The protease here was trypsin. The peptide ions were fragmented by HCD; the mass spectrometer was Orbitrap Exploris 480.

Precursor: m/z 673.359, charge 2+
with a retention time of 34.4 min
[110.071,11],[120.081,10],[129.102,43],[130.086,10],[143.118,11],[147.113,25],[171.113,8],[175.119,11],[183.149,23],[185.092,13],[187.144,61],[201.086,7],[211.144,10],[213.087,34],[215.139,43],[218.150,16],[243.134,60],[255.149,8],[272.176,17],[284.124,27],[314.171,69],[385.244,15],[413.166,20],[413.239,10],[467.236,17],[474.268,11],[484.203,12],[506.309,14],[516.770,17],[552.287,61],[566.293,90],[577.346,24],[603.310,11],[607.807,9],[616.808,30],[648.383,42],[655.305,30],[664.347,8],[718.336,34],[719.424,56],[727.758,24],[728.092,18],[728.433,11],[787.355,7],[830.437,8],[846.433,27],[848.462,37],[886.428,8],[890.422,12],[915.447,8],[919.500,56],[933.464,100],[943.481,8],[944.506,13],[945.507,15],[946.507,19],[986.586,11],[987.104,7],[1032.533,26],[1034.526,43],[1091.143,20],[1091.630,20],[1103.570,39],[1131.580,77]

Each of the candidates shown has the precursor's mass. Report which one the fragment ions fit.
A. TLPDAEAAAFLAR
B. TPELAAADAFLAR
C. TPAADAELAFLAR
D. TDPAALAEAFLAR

Option A: TLPDAEAAAFLAR. The number of matched b and y ions is 11 for A, 3 for B, 3 for C and 3 for D.

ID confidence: 99%
Matched peaks:
mz,ion
120.081,immonium F
175.119,y1
187.144,a2
215.139,b2
284.124,int. PDA
413.166,int. PDAE
484.203,int. PDAEA
506.309,y4
566.293,y11++
577.346,y5
648.383,y6
719.424,y7
848.462,y8
919.500,y9
1034.526,y10
1131.580,y11